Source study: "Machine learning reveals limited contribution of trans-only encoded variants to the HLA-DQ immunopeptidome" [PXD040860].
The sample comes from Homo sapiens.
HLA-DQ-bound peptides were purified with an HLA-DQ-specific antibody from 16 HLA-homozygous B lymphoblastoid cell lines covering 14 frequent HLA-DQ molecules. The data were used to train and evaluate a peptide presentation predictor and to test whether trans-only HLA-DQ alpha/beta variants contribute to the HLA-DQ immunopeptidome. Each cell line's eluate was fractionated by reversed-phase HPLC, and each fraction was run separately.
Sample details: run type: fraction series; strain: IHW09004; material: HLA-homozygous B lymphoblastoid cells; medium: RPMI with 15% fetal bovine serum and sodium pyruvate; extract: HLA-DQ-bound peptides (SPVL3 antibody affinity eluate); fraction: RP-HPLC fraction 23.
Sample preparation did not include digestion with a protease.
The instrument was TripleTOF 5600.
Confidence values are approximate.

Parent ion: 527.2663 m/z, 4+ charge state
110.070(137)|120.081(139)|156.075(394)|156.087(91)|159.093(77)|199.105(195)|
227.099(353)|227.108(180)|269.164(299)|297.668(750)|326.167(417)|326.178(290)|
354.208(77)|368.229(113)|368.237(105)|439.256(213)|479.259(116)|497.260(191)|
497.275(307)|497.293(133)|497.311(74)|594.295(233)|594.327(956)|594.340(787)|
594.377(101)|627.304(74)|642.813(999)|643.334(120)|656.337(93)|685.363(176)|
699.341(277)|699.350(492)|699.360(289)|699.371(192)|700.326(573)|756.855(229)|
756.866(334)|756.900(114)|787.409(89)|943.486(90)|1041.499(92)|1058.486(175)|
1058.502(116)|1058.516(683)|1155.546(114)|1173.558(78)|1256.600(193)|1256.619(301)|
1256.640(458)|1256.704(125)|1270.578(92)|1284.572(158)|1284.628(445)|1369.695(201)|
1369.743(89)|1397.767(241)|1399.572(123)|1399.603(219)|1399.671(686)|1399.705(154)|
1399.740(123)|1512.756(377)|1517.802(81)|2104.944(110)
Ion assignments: 156.075 y1; 269.164 y2; 368.229 y3; 497.275 y4; 594.327 y5; 297.668 y5^2+; 354.208 y6^2+; 1058.516 b8; 1173.558 b9; 1270.578 b10; 1399.671 b11; 700.326 b11^2+; 1512.756 b12; 756.866 b12^2+; 479.259 y4-H2O; 594.295 y10-NH3^2+; 627.304 b5-H2O; 1041.499 b8-NH3; 1155.546 b9-H2O; 199.105 internal-PE-CO; 227.108 internal-PE; 326.167 internal-PEV; 439.256 internal-LPEV; 110.070 H immonium; 120.081 F immonium; 159.093 W immonium
Candidate peptides:
1) DPREFAWRDPELPEVIH (near certain)
Formula: C96H140N26O28
Precursor error: +1.4 ppm
Explained intensity: 47%
Source protein: Plakophilin-4 (PKP4, Q99569)
Order taken from the database: D1-R8